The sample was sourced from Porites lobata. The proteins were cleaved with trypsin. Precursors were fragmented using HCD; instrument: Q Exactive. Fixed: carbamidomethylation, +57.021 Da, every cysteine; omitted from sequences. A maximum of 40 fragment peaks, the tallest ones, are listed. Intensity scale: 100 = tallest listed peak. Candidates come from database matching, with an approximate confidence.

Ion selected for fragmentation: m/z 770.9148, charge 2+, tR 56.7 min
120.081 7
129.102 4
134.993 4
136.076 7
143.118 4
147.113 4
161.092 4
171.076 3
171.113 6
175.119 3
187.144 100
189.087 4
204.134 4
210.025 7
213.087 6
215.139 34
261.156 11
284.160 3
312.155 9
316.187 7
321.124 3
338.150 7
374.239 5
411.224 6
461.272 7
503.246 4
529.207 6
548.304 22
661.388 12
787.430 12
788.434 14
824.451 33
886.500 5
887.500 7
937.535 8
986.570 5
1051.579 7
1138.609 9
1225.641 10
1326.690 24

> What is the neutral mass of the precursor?
1539.815 Da, calculated as (m/z − 1.00728) × 2.

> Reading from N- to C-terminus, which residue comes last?
K, that is, lysine.

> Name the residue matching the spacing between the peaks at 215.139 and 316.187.
gap=101.048; residue=threonine (T); residue mass=101.048

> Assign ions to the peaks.
129.102	y1-H2O
136.076	immonium Y
143.118	int. LG-CO
147.113	y1
161.092	int. TS-CO
171.076	int. TS-H2O
171.113	int. LG
187.144	a2
189.087	int. TS
204.134	y2
215.139	b2
261.156	y3
316.187	b3
374.239	y4
461.272	y5
548.304	y6
661.388	y7
824.451	y8
937.535	y9
1051.579	y10
1138.609	y11
1225.641	y12
1326.690	y13

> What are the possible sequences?
TITSSNIYISSLGGK (99%)

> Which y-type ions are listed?
y1, y2, y3, y4, y5, y6, y7, y8, y9, y10, y11, y12 and y13.

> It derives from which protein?
FAD-binding PCMH-type domain-containing protein (PLOB_00018904, A0ABN8NJF4), residues 340 to 354.